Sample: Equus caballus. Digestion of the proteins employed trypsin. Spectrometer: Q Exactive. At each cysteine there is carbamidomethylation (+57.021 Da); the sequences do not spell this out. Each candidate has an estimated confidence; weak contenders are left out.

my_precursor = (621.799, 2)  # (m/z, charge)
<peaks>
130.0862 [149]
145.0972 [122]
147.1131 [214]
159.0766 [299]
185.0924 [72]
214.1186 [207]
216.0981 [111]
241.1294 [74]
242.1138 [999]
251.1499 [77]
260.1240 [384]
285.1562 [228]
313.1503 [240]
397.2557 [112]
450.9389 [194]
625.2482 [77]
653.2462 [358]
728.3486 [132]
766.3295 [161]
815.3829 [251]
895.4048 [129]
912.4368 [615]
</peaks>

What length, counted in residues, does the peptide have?
12 residues.

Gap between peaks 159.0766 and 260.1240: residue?
For a gap of 101.0474, the match is threonine (T), with residue mass 101.0477.

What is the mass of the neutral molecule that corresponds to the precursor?
1241.583 Da, found by subtracting 1.00728 from the m/z and multiplying the difference by 2.

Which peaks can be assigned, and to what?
[(147.1131, "y(1)"), (397.2557, "y(3)"), (728.3486, "y(6)"), (815.3829, "y(7)"), (912.4368, "y(8)"), (159.0766, "b(2)"), (260.1240, "b(3)"), (130.0862, "y(1)-NH3"), (895.4048, "y(8)-NH3"), (242.1138, "b(3)-H2O"), (313.1503, "b(4)-H2O"), (185.0924, "internal-PS"), (251.1499, "internal-HI"), (653.2462, "internal-PSCGNH")]

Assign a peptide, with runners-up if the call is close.
TGTAPSCGNHIK (99%)

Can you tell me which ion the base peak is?
m/z 242.1138: b(3)-H2O, the first 3 residues (TGT), charge 1+ after loss of water.